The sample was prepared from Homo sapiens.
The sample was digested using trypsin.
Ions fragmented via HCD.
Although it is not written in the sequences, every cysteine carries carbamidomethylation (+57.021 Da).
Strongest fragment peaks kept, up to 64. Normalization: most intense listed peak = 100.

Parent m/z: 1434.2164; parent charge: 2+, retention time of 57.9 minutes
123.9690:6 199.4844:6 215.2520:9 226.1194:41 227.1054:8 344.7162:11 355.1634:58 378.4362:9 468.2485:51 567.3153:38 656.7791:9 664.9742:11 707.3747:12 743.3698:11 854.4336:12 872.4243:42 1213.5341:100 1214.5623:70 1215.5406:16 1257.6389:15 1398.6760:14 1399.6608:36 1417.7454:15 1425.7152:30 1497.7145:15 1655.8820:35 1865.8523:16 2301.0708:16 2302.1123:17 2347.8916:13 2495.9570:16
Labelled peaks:
  743.37 y7
  872.42 y8 +E
  1213.53 y11 +PED
  1398.68 y13 +GK
  1497.71 y14 +V
  2301.07 y21
  226.12 b2 +PQ
  355.16 b3 +E
  468.25 b4 +L
  567.32 b5 +V
  1865.85 y17-NH3
  707.37 b7-H2O
  854.43 b8-H2O
  1425.72 prec-NH3++
  227.11 int PE
Putative peptide: PQELVGTFIQQEVGKPEDEASGSFFK
Assignment confidence: 90%
Share of listed intensity explained: 61%; Cleavages seen: 9 of 25; Precursor neutral mass: 2866.418 Da; Stretches of unproven order: P1-Q2, G6-E12, G14-K15, P16-D18, A20-K26